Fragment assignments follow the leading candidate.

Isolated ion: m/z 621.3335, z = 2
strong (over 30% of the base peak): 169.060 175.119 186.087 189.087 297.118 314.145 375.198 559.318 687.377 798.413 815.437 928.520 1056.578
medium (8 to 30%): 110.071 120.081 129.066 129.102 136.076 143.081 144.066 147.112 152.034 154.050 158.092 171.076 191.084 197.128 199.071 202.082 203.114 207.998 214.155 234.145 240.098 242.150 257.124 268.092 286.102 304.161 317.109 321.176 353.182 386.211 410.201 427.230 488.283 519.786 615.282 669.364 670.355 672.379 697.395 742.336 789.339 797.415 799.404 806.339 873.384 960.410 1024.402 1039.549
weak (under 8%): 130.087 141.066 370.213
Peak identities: y1 +R (175.119) | y2 +E (304.161) | y3 +A (375.198) | y4 +I (488.283) | y5 +A (559.318) | y6 +Q (687.377) | y7 +Q (815.437) | y8 +L (928.520) | y9 +Q (1056.578) | b2 +GQ (186.087) | b3 +Q (314.145) | b4 +L (427.230) | y6-H2O (669.364) | y6-NH3 (670.355) | y7-NH3 (798.413) | y9-NH3 (1039.549) | y9-H2O^2 (519.786) | b2-NH3 (169.060) | b3-NH3 (297.118) | b4-NH3 (410.201) | a2 (158.092) | int(QL-CO) (214.155) | int(QL) (242.150) | int(QQ) (257.124)
Interpretation: GQQLQQAIAER
Estimated confidence: high, 99%
Calculated monoisotopic mass: 1240.6524 Da
Precursor mass error: +0.0 ppm
Intensity explained: 60%
Backbone bonds with an ion: 9 of 10
Neutral mass: 1240.652 Da
Order not shown by the fragments: G1-Q2

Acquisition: Digested with trypsin. MS2 spectra: HCD, acquired on Q Exactive.